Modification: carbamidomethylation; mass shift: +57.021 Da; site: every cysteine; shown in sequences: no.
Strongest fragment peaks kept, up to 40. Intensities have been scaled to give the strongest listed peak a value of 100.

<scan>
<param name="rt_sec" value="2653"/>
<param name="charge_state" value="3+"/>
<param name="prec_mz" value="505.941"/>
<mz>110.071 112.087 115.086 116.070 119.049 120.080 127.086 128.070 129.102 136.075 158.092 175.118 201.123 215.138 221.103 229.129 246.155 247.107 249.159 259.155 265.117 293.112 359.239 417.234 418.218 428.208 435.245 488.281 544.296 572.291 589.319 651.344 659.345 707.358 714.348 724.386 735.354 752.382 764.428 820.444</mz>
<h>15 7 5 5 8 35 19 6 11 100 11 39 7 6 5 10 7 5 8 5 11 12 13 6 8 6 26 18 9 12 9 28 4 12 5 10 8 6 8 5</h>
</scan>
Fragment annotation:
  175.118 y1
  246.155 y2
  359.239 y3
  488.281 y4
  651.344 y5
  764.428 y6
  418.218 b4
  589.319 b5
  752.382 b6
  158.092 y1-17
  229.129 y2-17
  572.291 b5-17
  735.354 b6-17
  724.386 a6
  265.117 internal YE-28
  293.112 internal YE
  112.087 R-17 immonium
  120.080 F immonium
  136.075 Y immonium
Peptide candidates:
  RFGGK[Carbamyl]YLYEIAR (high)
Modified residues: carbamylation on K5; Explained intensity: 66%; Source protein: Albumin (ALB, A0A6I9IHM8); Residues: 156-167; Protein's organism: Vicugna pacos

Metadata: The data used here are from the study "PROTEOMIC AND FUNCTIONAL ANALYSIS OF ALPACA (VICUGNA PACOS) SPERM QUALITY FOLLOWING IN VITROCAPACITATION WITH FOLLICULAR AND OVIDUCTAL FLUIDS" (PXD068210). The sample originates from Vicugna pacos. The study asks how follicular fluid and oviductal fluid from the peri-ovulatory female tract shape alpaca sperm capacitation. Pooled sperm were incubated in Fert-TALP alone or with 20% follicular or oviductal fluid, and sperm function and proteomes were compared. The fluids themselves were also profiled. The runs here are duplicate injections of pooled follicular fluid. Proteolysis: trypsin. Peptides were fragmented with HCD and the spectra were recorded on Q Exactive.